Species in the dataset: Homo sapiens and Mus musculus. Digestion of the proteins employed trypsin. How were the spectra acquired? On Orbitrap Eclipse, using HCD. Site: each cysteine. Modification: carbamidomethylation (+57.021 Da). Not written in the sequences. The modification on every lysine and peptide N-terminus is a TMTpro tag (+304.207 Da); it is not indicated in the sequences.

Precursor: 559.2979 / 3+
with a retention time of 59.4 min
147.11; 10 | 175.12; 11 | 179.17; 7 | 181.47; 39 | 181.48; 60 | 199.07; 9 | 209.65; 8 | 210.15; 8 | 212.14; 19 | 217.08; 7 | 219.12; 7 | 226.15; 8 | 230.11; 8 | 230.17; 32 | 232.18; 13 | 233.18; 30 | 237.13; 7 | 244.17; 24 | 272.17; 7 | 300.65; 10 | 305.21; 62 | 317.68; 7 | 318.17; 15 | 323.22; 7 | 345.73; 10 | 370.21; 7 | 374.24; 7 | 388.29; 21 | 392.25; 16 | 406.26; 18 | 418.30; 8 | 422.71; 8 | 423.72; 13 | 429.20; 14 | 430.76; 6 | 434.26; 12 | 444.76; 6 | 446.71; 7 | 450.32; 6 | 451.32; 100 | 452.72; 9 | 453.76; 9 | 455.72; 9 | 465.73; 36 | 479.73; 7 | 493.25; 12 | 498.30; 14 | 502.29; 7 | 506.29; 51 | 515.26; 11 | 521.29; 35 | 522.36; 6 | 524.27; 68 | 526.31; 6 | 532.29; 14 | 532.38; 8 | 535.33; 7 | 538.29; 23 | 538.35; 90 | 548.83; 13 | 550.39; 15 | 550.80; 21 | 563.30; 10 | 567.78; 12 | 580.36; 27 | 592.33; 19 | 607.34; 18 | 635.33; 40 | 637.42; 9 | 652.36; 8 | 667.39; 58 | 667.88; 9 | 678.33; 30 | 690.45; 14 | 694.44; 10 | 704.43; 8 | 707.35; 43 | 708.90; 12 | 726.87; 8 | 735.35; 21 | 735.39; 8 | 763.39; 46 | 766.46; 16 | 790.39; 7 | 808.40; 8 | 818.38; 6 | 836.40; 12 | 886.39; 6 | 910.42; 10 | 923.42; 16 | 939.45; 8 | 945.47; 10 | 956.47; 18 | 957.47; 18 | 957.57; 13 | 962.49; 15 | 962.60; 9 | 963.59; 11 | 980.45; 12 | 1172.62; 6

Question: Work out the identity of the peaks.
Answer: {"305.21": "whole tag", "392.25": "b1", "451.32": "y1", "506.29": "b2", "580.36": "y2", "607.34": "a3", "635.33": "b3", "667.39": "y3", "735.39": "a4", "763.39": "b4", "766.46": "y4", "910.42": "b5"}

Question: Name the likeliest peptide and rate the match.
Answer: SNEQM(ox)VSEK [0.99]